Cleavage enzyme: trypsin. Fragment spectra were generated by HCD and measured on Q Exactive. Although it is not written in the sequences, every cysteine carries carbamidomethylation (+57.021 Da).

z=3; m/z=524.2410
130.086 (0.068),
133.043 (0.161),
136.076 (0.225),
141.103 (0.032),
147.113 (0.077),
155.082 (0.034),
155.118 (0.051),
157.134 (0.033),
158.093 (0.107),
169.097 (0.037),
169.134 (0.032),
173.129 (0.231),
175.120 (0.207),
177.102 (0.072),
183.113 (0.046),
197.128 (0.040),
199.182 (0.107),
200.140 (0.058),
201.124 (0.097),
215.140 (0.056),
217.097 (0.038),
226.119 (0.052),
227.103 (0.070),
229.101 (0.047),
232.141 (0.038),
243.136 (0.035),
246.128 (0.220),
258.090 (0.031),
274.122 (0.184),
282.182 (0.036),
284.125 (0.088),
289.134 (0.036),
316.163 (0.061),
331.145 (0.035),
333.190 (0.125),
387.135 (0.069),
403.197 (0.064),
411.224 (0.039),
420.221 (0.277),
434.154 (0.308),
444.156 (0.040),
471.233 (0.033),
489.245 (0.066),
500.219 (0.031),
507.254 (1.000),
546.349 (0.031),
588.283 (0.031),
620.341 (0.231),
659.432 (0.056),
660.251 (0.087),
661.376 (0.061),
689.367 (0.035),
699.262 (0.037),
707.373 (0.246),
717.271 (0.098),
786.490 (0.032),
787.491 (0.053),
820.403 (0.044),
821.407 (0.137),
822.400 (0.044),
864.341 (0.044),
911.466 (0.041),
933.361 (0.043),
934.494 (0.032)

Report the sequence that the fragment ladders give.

Taking the precursor at m/z 524.2410 with its charge of 3+, we get a neutral mass of 1569.701 Da.

Beginning at water plus a proton (19.018), read the y ions from the C-terminus:
y1 175.120: +156.102 = R
y2 232.141: +57.021 = G
y3 333.190: +101.049 = T
y4 420.221: +87.031 = S
y5 507.254: +87.033 = S
y6 620.341: +113.087 = L/I
y7 707.373: +87.032 = S
y9 911.466: +204.093 = a gap, perhaps F + G
From the last y ion up to MH+: 659.24 = unidentified residues

b ladder, starting at 1.007 for a proton, read from the N-terminus:
b2 274.122: +273.115 = a gap, perhaps C(+57.02) + L/I, or S + W
b3 434.154: +160.032 = C(+57.02)
b5 660.251: +226.097 = a gap, perhaps E + P
b6 717.271: +57.020 = G
b7 864.341: +147.070 = F

So far the sequence reads {273.115}C{226.097}GFSLSSTGR, with masses in place of the unread parts. Read L as L or I.

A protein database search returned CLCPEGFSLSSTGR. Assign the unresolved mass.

273.115: C[Carbamidomethyl]L, 273.115 by calculation
226.097: PE, 226.095 by calculation
The whole peptide comes to 1569.692 Da, against 1569.701 measured.

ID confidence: confident
Fragment matches:
175.12,y1
232.14,y2
333.19,y3
420.22,y4
507.25,y5
620.34,y6
707.37,y7
911.47,y9
274.12,b2
434.15,b3
660.25,b5
717.27,b6
864.34,b7
158.09,y1-NH3
316.16,y3-NH3
403.20,y4-NH3
489.25,y5-H2O
689.37,y7-H2O
699.26,b6-H2O
933.36,b8-H2O
133.04,a1
246.13,a2
173.13,internal-SL-CO
183.11,internal-SL-H2O
201.12,internal-SL
227.10,internal-PE
258.09,internal-CP
284.13,internal-PEG
387.14,internal-CPE
444.16,internal-CPEG
500.22,internal-LCPE